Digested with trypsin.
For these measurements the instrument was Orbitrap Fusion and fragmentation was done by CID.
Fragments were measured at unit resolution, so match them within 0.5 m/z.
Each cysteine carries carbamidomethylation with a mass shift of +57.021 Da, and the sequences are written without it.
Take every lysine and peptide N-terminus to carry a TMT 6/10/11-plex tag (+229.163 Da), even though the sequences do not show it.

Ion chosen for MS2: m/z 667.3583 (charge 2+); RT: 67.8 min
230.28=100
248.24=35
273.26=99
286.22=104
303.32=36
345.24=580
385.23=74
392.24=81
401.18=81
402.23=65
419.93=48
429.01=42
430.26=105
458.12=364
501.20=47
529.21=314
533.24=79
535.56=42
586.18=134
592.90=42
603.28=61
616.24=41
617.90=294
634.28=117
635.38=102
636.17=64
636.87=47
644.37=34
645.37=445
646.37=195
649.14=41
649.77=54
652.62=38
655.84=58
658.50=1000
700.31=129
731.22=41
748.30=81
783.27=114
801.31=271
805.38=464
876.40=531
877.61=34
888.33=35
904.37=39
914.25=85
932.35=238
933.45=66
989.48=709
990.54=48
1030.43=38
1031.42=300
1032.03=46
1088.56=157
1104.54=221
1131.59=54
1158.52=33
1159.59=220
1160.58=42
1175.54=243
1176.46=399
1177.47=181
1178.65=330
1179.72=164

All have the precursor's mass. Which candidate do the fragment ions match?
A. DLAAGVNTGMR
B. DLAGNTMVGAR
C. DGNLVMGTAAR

B, peptide DLAGNTMVGAR. b and y ions matched to peaks: 7 for A, 18 for B and 7 for C.

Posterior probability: 99%
Ion assignments: 658.50: precursor-H2O^2+, 989.48: y10, 345.24: b1, 876.40: y9, 805.38: y8, 458.12: b2, 529.21: b3, 1031.42: b8, 801.31: b6, 932.35: b7, 1159.59: b10, 1088.56: b9, 586.18: b4, 700.31: b5, 634.28: y6, 783.27: b6-H2O, 430.26: a2, 286.22: y3-NH3, 748.30: y7, 533.24: y5, 385.23: y4-NH3, 933.45: b7 iso1, 1131.59: a10, 990.54: y10 iso1, 501.20: a3, 1160.58: b10 iso1, 616.24: y6-H2O, 731.22: y7-NH3, 904.37: a7, 303.32: y3